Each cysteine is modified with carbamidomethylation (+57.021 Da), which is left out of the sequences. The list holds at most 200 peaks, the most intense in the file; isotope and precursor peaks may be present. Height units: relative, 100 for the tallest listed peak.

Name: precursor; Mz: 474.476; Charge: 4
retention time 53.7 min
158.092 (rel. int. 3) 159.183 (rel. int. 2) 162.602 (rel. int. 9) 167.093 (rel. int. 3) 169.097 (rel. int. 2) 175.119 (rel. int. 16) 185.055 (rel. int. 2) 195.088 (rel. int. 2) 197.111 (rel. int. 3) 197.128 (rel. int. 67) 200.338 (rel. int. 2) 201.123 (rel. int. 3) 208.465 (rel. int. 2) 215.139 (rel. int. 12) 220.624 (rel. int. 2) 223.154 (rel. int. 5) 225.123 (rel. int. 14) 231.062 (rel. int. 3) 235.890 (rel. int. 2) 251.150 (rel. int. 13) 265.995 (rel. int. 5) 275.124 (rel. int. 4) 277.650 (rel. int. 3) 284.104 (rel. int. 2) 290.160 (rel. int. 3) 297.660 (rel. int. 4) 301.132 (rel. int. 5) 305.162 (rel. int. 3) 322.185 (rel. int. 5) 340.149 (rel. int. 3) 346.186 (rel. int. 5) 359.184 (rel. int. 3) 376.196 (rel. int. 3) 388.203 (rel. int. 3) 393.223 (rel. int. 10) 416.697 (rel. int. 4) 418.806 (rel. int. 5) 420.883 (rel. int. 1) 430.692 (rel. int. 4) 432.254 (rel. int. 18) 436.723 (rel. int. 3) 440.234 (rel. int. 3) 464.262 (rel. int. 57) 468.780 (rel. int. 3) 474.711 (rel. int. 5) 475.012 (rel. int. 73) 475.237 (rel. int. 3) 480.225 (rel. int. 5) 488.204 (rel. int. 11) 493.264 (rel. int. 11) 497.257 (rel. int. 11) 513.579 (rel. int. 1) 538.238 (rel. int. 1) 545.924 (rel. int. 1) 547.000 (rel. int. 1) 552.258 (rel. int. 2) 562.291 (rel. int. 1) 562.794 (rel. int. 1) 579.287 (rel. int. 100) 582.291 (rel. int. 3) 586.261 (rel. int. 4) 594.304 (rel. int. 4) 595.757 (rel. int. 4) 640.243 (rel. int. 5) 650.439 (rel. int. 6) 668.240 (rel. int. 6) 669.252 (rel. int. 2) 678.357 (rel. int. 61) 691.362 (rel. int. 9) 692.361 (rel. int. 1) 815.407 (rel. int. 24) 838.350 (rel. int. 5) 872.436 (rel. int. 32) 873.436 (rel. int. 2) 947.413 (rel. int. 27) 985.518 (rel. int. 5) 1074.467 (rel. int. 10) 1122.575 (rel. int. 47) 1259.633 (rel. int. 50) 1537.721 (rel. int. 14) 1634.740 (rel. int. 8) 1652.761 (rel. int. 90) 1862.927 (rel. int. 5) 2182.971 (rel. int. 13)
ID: ELDDYHHLGHVDAAFR
Estimated probability: 0.99
Runners-up: n/a
Mods: none; Formula: C84H119N25O26; Matched intensity: 62%; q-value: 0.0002; From protein: Hemopexin (hpxb, A0A6P6JKY0); Residues: 94-109
Peaks accounted for: 579.29 y5, 1652.76 y14, 678.36 y6, 464.26 y4, 1259.63 y11, 1122.58 y10, 872.44 y8, 815.41 y7, 175.12 y1, 225.12 b2-H2O, 1537.72 y13, 251.15 int HL, 215.14 a2, 493.26 y9 2+, 393.22 y3, 1634.74 y14-H2O, 985.52 y9, 223.15 int HL-CO, 322.19 y2, 275.12 int HH, 167.09 int GH-CO, 436.72 y8 2+, 305.16 y2-NH3, 376.20 y3-NH3, 197.11 y3 2+, 231.06 int DD, 158.09 y1-NH3, 340.15 b3-H2O, 195.09 int GH, 873.44 y8 M+1

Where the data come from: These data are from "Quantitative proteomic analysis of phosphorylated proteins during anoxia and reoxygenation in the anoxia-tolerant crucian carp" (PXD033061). Sample organism: Carassius carassius. The enzyme used for digestion was trypsin. Data were collected on Q Exactive.